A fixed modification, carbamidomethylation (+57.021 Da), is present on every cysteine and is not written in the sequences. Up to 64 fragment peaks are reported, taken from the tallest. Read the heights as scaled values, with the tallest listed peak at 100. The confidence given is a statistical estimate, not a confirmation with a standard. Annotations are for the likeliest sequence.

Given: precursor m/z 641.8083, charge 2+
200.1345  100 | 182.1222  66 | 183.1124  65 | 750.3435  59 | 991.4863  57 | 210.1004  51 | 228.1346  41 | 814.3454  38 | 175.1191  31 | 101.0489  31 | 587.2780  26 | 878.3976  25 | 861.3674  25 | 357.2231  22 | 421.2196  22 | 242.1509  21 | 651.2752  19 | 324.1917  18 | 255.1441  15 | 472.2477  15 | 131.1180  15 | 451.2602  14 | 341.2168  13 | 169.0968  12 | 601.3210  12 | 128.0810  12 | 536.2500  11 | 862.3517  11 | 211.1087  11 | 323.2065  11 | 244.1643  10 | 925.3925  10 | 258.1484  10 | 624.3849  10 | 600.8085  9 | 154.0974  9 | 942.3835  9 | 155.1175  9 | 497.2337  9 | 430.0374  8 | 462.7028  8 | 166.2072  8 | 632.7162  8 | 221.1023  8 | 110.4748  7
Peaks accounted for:
mz,ion
750.34,y6-CH4SO
991.49,y8-CH4SO
228.13,b2
814.35,y6
175.12,y1
587.28,y5-CH4SO
878.40,y7-CH4SO
357.22,y3-CH4SO
421.22,y3
651.28,y5
324.19,b3-NH3
472.25,y4-CH4SO
451.26,b4-H2O
341.22,b3
536.25,y4
211.11,b2-NH3
323.21,b3-H2O
942.38,y7
462.70,y7-H2O²⁺
Possible sequences:
* QVLQYDDVM[Oxidation]R (firm)
Molecular formula: C54H87N15O19S
Matched intensity: 45%
From protein: Protein translocase subunit SecA 1 (secA1, Q97PD6)
Position in protein: 595-604
Organism: Streptococcus pneumoniae
Order not shown by the fragments: Q1-V2, V8-M9

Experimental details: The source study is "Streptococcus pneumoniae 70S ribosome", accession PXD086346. Source species: Streptococcus pneumoniae TIGR4. Conditions of this sample: strain: TIGR4; material: purified 70S ribosome; extract: in-gel trypsin digest, three gel slices. Enzyme used for proteolysis: trypsin. MS used: Q Exactive HF.